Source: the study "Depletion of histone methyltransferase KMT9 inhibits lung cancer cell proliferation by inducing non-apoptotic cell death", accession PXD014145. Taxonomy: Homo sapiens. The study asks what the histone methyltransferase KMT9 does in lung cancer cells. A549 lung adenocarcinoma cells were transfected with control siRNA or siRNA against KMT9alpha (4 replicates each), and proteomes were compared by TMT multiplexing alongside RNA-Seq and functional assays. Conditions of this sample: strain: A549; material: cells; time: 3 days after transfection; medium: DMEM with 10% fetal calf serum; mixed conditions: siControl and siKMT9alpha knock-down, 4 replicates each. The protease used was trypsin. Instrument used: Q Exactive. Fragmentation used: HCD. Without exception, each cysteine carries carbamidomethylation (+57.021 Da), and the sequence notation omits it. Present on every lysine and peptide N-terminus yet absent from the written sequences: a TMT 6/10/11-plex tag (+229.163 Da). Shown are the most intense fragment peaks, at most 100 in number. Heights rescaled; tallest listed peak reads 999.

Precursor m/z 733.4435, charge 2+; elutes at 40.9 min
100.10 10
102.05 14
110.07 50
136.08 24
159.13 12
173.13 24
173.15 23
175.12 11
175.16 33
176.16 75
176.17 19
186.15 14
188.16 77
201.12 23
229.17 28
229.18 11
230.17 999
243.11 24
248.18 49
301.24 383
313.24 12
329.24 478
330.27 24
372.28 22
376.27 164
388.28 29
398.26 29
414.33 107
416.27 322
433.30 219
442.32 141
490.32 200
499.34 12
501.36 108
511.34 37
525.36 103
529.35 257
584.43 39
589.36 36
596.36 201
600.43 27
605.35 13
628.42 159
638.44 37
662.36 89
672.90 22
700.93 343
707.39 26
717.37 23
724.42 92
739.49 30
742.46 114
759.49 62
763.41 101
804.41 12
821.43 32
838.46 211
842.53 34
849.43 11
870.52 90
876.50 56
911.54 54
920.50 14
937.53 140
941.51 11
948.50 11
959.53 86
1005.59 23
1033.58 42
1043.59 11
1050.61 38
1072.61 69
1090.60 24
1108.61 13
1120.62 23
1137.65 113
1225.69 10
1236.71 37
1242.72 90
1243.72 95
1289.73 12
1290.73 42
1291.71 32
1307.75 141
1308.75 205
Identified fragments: 230.17 = intact tag, 329.24 = b_1, 301.24 = a_1, 416.27 = b_2, 529.35 = b_3, 433.30 = y_2, 838.46 = y_5, 596.36 = y_3, 376.27 = y_1, 628.42 = b_4, 937.53 = y_6, 742.46 = b_5, 1137.65 = y_8, 501.36 = a_3, 724.42 = y_4, 870.52 = b_6, 1033.58 = b_7, 1050.61 = y_7, 511.34 = b_3-H2O, 842.53 = a_6, 821.43 = y_5-NH3, 398.26 = b_2-H2O, 388.28 = a_2, 600.43 = a_4, 707.39 = y_4-NH3, 243.11 = internal NQ, 136.08 = Imm-Y, 1090.60 = b_8, 173.13 = internal SI-CO, 1120.62 = y_8-NH3, 201.12 = internal SI, 1005.59 = a_7, 920.50 = y_6-NH3
Possible identities:
1) VSIVNQYGK (prob. 99%)
PTMs: only the fixed ones
Molecular formula: C61[13C]8H114N14[15N]2O18
Mass error: +1.3 ppm
Share of listed intensity explained: 61%
Bond coverage: 8 of 8
Source protein: RNA exonuclease 4 (REXO4, Q9GZR2)
Location: 265-273
Neutral mass: 1464.872 Da